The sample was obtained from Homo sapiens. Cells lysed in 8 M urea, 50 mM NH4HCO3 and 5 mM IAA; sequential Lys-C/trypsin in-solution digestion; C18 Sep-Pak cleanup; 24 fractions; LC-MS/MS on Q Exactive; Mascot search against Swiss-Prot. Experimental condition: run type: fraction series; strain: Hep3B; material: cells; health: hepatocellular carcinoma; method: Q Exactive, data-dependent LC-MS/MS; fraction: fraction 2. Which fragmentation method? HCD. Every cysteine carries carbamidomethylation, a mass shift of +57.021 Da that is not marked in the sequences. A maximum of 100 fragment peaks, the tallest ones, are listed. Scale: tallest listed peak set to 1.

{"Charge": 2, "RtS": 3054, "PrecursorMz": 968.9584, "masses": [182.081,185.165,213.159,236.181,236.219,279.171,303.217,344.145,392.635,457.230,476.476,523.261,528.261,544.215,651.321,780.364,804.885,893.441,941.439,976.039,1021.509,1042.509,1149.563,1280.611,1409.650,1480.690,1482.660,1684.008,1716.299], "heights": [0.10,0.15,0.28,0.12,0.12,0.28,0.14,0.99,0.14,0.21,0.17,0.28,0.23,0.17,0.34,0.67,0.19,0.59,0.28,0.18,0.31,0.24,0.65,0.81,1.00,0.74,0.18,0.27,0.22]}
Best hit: DDLLAEMQQIEQSNFR 0.99
Chemical formula: C81H129N23O30S
Monoisotopic mass: 1935.8996 Da
Precursor mass error: +1.3 ppm
Cleavages seen: 10 of 15
From protein: Peroxisomal targeting signal 1 receptor (PEX5, P50542)
Taxon: Homo sapiens
Assignments: 1409.650 y11, 344.145 b3, 1280.611 y10, 1480.690 y12, 780.364 y6, 1149.563 y9, 893.441 y7, 651.321 y5, 1021.509 y8, 523.261 y4, 528.261 b5, 457.230 b4